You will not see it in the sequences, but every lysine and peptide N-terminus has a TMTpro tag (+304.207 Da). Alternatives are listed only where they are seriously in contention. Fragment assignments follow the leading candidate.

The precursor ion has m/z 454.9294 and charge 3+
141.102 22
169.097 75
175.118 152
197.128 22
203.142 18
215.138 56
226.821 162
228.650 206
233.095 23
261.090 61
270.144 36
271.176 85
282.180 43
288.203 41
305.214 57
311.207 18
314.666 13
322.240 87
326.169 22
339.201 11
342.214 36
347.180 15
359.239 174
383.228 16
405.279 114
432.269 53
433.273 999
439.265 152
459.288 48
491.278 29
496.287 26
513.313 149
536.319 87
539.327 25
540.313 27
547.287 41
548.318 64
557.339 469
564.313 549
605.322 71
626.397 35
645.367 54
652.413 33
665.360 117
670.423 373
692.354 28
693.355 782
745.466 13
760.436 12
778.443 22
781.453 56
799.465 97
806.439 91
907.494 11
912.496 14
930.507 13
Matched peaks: y1 175.118, y2 288.203, y3 359.239, y4 2+ 228.650, y5 557.339, y6 670.423, y7 799.465, y8 930.507, b1 433.273, b2 564.313, b3 693.355, b4 806.439, b5 907.494, y2-NH3 271.176, y3-NH3 342.214, y4-NH3 439.265, y5-H2O 539.327, y5-NH3 540.313, y6-H2O 652.413, y7-H2O 781.453, y8-H2O 912.496, b2-NH3 547.287, a1 405.279, a2 536.319, a3 665.360, a4 778.443, internal PA-CO 141.102, internal PA 169.097, internal IT-H2O 197.128, internal IT 215.138, internal ME-CO 233.095, internal ME 261.090, internal TPA 270.144, internal PAI 282.180, internal ITPA 383.228, intact tag 305.214
Peptide candidates:
#1 QMEITPAIR - 0.99
Mods: only the fixed ones
Chemical formula: C53[13C]7H104N14[15N]2O17S
Monoisotopic mass: 1361.7662 Da
Intensity explained: 85%
Order not fixed by the main ion series: none

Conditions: The proteins had been digested by trypsin. The instrument used was Orbitrap Fusion Lumos.